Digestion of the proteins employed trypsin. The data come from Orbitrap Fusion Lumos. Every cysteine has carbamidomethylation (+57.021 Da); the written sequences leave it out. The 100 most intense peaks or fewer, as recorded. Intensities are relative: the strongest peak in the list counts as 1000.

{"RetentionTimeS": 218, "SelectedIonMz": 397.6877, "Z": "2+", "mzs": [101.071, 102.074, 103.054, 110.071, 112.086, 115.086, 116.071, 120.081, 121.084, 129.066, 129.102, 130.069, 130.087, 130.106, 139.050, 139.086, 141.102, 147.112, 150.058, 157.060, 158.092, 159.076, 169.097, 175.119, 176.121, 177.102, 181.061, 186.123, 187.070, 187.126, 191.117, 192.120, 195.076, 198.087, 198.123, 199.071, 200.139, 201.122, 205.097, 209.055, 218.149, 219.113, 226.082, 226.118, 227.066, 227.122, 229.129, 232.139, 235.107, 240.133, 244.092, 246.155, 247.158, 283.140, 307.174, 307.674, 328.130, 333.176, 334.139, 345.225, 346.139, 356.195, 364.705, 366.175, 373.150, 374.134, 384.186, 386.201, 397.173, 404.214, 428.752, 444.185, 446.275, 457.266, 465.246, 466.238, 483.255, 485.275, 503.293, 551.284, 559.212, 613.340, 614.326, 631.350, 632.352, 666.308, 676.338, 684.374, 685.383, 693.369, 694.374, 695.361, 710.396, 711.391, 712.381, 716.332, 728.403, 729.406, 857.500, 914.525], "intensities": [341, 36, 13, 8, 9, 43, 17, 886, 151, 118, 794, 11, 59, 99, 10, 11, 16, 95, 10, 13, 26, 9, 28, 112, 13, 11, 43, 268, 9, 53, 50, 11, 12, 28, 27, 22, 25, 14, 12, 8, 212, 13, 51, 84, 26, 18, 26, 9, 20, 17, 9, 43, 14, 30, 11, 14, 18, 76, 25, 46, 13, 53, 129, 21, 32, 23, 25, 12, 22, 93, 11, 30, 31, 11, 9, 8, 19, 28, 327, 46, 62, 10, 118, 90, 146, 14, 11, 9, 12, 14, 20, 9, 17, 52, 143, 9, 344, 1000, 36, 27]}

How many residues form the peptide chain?
The peptide is 7 residues long.

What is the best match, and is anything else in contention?
QDFADAK
How sure: secure, 99%

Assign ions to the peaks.
120.081 (imm(F)) | 129.102 (y1-H2O) | 101.071 (a1) | 218.149 (y2) | 121.084 (imm(F)+i) | 130.106 (y1-H2O+i) | 147.112 (y1) | 404.214 (y4) | 333.176 (y3) | 559.212 (b5-H2O) | 130.087 (y1-NH3) | 226.082 (b2-H2O) | 551.284 (y5) | 102.074 (a1+i) | 373.150 (b3-H2O) | 444.185 (b4-H2O) | 227.066 (b2-NH3) | 334.139 (int DFA) | 200.139 (y2-H2O) | 374.134 (b3-NH3) | 201.122 (y2-NH3) | 666.308 (y6) | 386.201 (y4-H2O) | 244.092 (b2)

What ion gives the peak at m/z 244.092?
It is b2 at m/z 244.092: the first 2 residues (QD), charge 1+.

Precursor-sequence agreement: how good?
+0.3 ppm, based on a calculated m/z of 397.6876.

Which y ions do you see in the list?
y1, y2, y3, y4, y5 and y6.

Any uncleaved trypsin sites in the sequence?
Missed sites: 0.